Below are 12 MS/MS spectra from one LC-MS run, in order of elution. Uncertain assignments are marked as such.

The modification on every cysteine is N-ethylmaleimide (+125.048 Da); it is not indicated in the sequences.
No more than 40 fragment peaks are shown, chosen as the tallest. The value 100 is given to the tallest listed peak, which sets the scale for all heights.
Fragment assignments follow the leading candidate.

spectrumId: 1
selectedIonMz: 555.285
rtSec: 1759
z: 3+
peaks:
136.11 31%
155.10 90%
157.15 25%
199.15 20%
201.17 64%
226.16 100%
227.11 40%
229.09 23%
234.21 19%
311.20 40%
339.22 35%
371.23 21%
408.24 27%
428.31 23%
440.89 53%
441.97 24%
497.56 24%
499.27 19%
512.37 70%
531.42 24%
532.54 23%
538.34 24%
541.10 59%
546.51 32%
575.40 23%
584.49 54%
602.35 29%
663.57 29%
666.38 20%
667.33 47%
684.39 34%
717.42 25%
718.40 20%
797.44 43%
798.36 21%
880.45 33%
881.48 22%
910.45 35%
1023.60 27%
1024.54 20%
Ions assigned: 155.10 is b2, 226.16 is b3, 234.21 is y2, 339.22 is b4, 371.23 is y3, 408.24 is b5-H2O, 428.31 is y4, 499.27 is y5, 512.37 is y10 2+, 538.34 is y6-H2O, 541.10 is y11 2+, 575.40 is y12-H2O 2+, 584.49 is y12 2+, 663.57 is y14 2+, 666.38 is y7-H2O, 667.33 is y7-NH3, 684.39 is y7, 797.44 is y8, 798.36 is y8 13C, 1023.60 is y10, 1024.54 is y10 13C
Best match: (+26.02)-AGAISASGPELQGAGHSK (prob. 0.90)

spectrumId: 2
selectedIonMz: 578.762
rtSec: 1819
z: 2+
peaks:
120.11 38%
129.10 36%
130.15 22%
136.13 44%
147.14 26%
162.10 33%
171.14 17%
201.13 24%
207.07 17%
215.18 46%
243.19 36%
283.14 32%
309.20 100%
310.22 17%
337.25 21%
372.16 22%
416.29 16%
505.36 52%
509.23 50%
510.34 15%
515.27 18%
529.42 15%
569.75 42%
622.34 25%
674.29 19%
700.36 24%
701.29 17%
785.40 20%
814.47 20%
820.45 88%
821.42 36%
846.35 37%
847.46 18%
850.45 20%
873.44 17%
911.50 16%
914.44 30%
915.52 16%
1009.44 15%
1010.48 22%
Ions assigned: nothing assigned
Best match: unknown

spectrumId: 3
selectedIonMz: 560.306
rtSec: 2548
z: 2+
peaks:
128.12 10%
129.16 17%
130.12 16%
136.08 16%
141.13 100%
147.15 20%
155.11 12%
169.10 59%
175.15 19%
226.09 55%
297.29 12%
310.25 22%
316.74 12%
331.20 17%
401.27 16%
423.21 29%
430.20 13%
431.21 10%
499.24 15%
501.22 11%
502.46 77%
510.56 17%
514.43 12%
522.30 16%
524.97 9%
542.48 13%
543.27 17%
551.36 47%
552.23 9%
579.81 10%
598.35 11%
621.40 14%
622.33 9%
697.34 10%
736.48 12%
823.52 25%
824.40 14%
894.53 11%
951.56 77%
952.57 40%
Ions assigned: 129.16 is y1-H2O, 136.08 is imm(Y), 141.13 is a2, 147.15 is y1, 169.10 is b2, 226.09 is b3, 297.29 is b4, 310.25 is y2, 423.21 is y3, 499.24 is b6, 522.30 is y4, 551.36 is prec-H2O 2+, 598.35 is b7, 621.40 is y5, 697.34 is b8, 736.48 is y6, 823.52 is y7, 824.40 is y7 13C, 894.53 is y8, 951.56 is y9, 952.57 is y9 13C
Best match: (+26.02)-AAGASDVVLYK (prob. 0.85)

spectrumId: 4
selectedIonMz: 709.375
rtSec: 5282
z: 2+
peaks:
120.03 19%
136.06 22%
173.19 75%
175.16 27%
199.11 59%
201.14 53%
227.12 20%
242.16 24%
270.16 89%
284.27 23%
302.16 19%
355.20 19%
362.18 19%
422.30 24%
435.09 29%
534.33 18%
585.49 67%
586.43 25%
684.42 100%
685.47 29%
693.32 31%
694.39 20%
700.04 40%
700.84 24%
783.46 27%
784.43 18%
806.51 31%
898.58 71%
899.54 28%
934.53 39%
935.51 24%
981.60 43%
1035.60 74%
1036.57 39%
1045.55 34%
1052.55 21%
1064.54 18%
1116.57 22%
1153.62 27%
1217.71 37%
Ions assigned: 120.03 is imm(F), 175.16 is y1, 199.11 is b2, 242.16 is a3, 270.16 is b3, 355.20 is a4, 693.32 is y6, 700.04 is prec-H2O 2+, 806.51 is y7, 934.53 is y8, 935.51 is y8 13C, 1035.60 is y9, 1036.57 is y9 13C
Best match: (+26.02)-DGALTQLNVAFSR (prob. 0.75)

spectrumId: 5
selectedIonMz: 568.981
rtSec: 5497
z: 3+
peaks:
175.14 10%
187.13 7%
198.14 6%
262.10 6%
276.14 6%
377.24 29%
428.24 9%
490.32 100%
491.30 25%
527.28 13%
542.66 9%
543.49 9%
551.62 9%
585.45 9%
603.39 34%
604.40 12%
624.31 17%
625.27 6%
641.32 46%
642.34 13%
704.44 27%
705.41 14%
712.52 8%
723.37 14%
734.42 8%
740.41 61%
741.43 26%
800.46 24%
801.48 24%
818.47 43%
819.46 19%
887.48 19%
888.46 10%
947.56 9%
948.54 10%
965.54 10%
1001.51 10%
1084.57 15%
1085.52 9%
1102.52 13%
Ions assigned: 175.14 is y1, 276.14 is y2, 377.24 is y3, 428.24 is b4, 490.32 is y4, 491.30 is y4 13C, 527.28 is b5, 551.62 is b10 2+, 585.45 is y5-H2O, 603.39 is y5, 604.40 is y5 13C, 624.31 is b6-NH3, 625.27 is b6-NH3 13C, 641.32 is b6, 642.34 is b6 13C, 704.44 is y6, 705.41 is y6 13C, 723.37 is b7-NH3, 740.41 is b7, 741.43 is b7 13C, 800.46 is y7-H2O, 801.48 is y7-NH3, 818.47 is y7, 819.46 is y7 13C, 887.48 is b8, 888.46 is b8 13C, 947.56 is y8-H2O, 948.54 is y8-NH3, 965.54 is y8, 1001.51 is b9, 1084.57 is b10-H2O, 1085.52 is b10-H2O 13C, 1102.52 is b10
Best match: (+26.02)-KGTDVNVFNTILTTR (prob. 0.85)

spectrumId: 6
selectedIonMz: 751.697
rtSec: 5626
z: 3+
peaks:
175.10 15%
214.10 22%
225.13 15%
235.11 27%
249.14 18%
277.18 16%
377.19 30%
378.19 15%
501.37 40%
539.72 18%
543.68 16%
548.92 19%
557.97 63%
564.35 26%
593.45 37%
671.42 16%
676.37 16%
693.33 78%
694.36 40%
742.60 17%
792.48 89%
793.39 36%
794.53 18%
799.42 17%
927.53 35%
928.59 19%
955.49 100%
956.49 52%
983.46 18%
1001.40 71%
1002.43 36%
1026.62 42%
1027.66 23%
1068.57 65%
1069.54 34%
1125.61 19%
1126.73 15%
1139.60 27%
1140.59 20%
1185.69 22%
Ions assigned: nothing assigned
Best match: not identified

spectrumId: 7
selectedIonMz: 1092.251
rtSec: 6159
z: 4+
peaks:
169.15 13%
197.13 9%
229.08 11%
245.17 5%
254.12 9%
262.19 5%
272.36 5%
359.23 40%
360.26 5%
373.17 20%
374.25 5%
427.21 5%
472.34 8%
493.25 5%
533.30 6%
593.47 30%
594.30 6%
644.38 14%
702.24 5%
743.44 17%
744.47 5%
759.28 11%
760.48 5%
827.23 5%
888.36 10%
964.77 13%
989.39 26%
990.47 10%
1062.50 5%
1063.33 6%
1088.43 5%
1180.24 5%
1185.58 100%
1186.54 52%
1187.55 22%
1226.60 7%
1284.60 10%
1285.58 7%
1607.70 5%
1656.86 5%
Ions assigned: 229.08 is b2, 245.17 is y2-NH3, 262.19 is y2, 359.23 is y3, 360.26 is y3 13C, 493.25 is b4, 593.47 is y10 2+, 702.24 is y5, 759.28 is y6, 760.48 is y6 13C, 888.36 is y7, 964.77 is y17 2+, 989.39 is y8, 990.47 is y8 13C, 1088.43 is y9, 1185.58 is y10, 1186.54 is y10 13C, 1284.60 is y11, 1285.58 is y11 13C, 1656.86 is y14
Best match: VEYTPYEEGLHSVDVTYDGSPVPSSPFQVPVTEGCDPSR isolated at M+1 (prob. 0.90)

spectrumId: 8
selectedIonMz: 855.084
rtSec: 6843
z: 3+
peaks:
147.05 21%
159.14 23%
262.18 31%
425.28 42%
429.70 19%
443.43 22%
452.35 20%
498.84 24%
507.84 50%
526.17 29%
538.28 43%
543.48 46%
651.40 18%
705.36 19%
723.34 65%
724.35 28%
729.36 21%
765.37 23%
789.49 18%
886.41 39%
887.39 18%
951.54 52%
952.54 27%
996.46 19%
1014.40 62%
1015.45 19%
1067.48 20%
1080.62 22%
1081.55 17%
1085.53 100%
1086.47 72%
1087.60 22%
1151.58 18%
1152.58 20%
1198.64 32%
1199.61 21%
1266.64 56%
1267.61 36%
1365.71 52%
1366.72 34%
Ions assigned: 147.05 is y1, 159.14 is imm(W), 262.18 is y2, 425.28 is y3, 507.84 is b8 2+, 538.28 is y4, 543.48 is b9 2+, 651.40 is y5, 705.36 is b6-H2O, 723.34 is b6, 724.35 is b6 13C, 765.37 is y6, 886.41 is b7, 887.39 is b7 13C, 951.54 is y7, 952.54 is y7 13C, 996.46 is b8-H2O, 1014.40 is b8, 1015.45 is b8 13C, 1067.48 is b9-H2O, 1080.62 is y8, 1081.55 is y8 13C, 1085.53 is b9, 1086.47 is b9 13C, 1151.58 is y9, 1198.64 is b10, 1199.61 is b10 13C, 1266.64 is y10, 1267.61 is y10 13C, 1365.71 is y11, 1366.72 is y11 13C
Best match: (+42.01)-VHTVEDYQAIVDAEWNILYDK (prob. 0.60)

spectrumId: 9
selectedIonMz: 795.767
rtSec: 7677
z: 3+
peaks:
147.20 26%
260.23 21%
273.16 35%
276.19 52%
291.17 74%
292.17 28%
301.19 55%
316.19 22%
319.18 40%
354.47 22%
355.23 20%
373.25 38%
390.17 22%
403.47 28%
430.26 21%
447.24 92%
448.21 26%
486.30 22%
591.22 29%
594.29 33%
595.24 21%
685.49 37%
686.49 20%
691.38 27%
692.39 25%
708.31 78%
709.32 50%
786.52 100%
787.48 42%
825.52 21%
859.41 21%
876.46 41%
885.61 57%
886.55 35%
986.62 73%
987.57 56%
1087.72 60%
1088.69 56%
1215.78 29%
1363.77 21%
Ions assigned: 147.20 is y1, 260.23 is y2, 291.17 is a2, 301.19 is b2-H2O, 319.18 is b2, 373.25 is y3, 403.47 is b6 2+, 430.26 is b3-NH3, 447.24 is b3, 448.21 is b3 13C, 486.30 is y4, 594.29 is b4, 685.49 is y6, 686.49 is y6 13C, 691.38 is b11-H2O 2+ or b5-NH3, 708.31 is b5, 786.52 is y7, 787.48 is y7 13C, 859.41 is b7-NH3, 876.46 is b7, 885.61 is y8, 986.62 is y9, 987.57 is y9 13C, 1087.72 is y10, 1215.78 is y11
Best match: (+42.01)-LYQFNPAFFQTTVTAQILLK (prob. 0.80)

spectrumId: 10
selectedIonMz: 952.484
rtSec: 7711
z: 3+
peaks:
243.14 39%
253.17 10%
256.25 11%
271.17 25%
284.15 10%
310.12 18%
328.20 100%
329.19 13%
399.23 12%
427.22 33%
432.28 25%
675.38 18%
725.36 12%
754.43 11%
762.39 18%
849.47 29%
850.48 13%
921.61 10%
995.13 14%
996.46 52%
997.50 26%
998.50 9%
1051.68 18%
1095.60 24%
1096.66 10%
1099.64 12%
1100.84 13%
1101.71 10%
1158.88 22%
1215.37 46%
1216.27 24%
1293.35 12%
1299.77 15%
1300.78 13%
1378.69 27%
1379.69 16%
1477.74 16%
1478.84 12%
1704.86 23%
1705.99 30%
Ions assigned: 243.14 is a2, 253.17 is b2-H2O, 256.25 is y2-H2O, 271.17 is b2, 310.12 is b3-H2O, 328.20 is b3, 399.23 is a4, 427.22 is b4, 432.28 is y4, 675.38 is y7, 754.43 is b7, 762.39 is y8, 849.47 is y9, 850.48 is y9 13C, 921.61 is y17 2+ or b16-H2O 2+, 995.13 is y18 2+ or b17-H2O 2+, 996.46 is y10, 997.50 is y10 13C, 1051.68 is y19 2+, 1095.60 is y11, 1096.66 is y11 13C, 1100.84 is y20 2+, 1158.88 is y21 2+, 1215.37 is y22 2+, 1293.35 is y24 2+, 1378.69 is y13, 1379.69 is y13 13C, 1477.74 is b13, 1478.84 is b13 13C, 1704.86 is y16, 1705.99 is y16 13C
Best match: (+42.01)-DLGVLDVIFHPTQPWVFSSGADGTVR (prob. 0.55)

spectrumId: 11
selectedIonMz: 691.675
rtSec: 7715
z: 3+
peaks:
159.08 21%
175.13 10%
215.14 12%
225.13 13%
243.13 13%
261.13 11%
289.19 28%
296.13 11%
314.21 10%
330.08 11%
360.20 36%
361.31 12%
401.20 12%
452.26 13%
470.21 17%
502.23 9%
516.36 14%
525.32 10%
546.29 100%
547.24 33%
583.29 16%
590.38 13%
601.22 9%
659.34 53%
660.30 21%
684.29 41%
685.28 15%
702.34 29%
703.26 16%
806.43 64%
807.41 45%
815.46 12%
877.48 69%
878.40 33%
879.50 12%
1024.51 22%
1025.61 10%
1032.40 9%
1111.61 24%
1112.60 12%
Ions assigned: 159.08 is imm(W), 175.13 is y1, 215.14 is a2 or y2-NH3, 225.13 is b2-H2O, 243.13 is b2, 289.19 is y3, 296.13 is b3-H2O, 314.21 is b3, 360.20 is y4, 361.31 is y4 13C, 401.20 is b4, 470.21 is b5-H2O, 516.36 is b10-H2O 2+, 525.32 is b10 2+, 546.29 is y5, 547.24 is y5 13C, 583.29 is b6-H2O, 601.22 is b6, 659.34 is y6, 660.30 is y6 13C, 684.29 is b7-H2O, 685.28 is b7-H2O 13C, 702.34 is b7, 703.26 is b7 13C, 806.43 is y7, 815.46 is b8-H2O, 877.48 is y8, 878.40 is y8 13C, 1024.51 is y9, 1025.61 is y9 13C, 1111.61 is y10, 1112.60 is y10 13C
Best match: (+42.01)-LSASSLTMESFAFLWAGGR (prob. 0.80)

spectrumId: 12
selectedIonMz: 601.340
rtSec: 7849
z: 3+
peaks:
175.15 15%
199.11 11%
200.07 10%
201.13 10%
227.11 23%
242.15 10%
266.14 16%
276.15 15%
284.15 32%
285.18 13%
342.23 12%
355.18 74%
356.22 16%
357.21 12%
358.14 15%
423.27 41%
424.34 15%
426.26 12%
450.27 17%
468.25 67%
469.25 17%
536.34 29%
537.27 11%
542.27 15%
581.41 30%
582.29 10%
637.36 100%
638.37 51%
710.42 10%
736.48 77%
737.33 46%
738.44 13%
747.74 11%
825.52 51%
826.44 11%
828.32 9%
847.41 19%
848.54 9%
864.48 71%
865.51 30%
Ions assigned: 175.15 is y1, 266.14 is b2-H2O, 276.15 is y2, 284.15 is b2, 355.18 is b3, 356.22 is b3 13C, 423.27 is y3, 424.34 is y3 13C, 450.27 is b4-H2O, 468.25 is b4, 469.25 is b4 13C, 536.34 is y4, 537.27 is y4 13C, 581.41 is b5, 582.29 is b5 13C, 637.36 is y5, 638.37 is y5 13C, 710.42 is b6, 736.48 is y6, 737.33 is y6 13C, 825.52 is b7, 826.44 is b7 13C, 864.48 is y7, 865.51 is y7 13C
Best match: (+42.01)-LQAILEDIQVTLFTR (prob. 0.90)

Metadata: Organisms in this study: Homo sapiens and Mus musculus. The sample: extract: in-gel tryptic digest. Proteins were digested with trypsin. Tandem mass spectra were obtained on Orbitrap Fusion Lumos by means of HCD fragmentation. Fragment m/z values are accurate only to about 0.5.